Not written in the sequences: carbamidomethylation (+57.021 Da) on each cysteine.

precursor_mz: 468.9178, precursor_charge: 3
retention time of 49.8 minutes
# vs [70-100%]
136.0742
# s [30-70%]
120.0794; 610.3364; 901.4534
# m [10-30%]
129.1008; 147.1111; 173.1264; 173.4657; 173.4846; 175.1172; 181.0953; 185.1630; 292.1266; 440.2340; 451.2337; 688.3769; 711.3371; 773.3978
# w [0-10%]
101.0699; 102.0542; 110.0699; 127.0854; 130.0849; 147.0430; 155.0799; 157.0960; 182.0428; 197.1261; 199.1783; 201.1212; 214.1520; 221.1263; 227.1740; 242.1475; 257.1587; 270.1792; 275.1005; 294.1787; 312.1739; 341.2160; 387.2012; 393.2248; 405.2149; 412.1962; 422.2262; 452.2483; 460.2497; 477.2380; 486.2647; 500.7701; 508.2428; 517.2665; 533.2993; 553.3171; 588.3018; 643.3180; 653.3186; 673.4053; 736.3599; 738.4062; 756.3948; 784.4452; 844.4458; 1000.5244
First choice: YQLVGAYGIQHR
Certainty: 0.99
PTMs: none
Calculated monoisotopic mass: 1403.7310 Da
Explained intensity: 53%
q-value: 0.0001
Protein match: Lipase maturation factor (H4Q32_021820, A0ABQ8MSD2)
Species: Labeo rohita
Precursor neutral mass: 1403.732 Da
Order taken from the database: Y1-Q2
Fragment assignments: y1 = 175.1172 | y2 = 312.1739 | y3 = 440.2340 | y4 = 553.3171 | y5 = 610.3364 | y6 = 773.3978 | y6^2+ = 387.2012 | y7 = 844.4458 | y8 = 901.4534 | y8^2+ = 451.2337 | y9 = 1000.5244 | y9^2+ = 500.7701 | b2 = 292.1266 | b3 = 405.2149 | b2-17 = 275.1005 | b4-18 = 486.2647 | VG-28 internal = 129.1008 | VG internal = 157.0960 | QL-28 internal = 214.1520 | QL internal = 242.1475 | LVG internal = 270.1792 | QLV internal = 341.2160 | imm Q = 101.0699 | imm H = 110.0699 | imm Y = 136.0742

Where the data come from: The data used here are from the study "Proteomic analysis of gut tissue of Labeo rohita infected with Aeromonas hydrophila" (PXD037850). Sample from Labeo rohita. Recorded for this sample: material: intestine tissue; treatment: vehicle (PBS injection); time: 48 hours post infection. Proteins were proteolysed with trypsin. Which instrument and fragmentation? Orbitrap Fusion and HCD.